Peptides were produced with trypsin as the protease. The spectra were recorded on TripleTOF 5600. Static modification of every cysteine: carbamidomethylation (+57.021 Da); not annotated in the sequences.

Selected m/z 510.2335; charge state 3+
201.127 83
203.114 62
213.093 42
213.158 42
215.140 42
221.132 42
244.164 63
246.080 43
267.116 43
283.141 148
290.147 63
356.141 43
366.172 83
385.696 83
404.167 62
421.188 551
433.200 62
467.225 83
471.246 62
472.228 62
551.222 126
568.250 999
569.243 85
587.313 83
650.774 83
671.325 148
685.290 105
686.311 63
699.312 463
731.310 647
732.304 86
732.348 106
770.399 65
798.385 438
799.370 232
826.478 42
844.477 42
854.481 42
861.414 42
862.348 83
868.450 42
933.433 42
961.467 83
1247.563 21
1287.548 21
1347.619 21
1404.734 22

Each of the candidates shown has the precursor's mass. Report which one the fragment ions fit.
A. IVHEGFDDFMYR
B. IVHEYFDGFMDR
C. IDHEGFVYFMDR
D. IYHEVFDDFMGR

It's C: IDHEGFVYFMDR.

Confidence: confident
Annotation:
y2	290.147
y3	421.188
y4	568.250
y5	731.310
b3	366.172
b6	699.312
b7	798.385
y3-NH3	404.167
y4-NH3	551.222
b8-H2O++	472.228
a2	201.127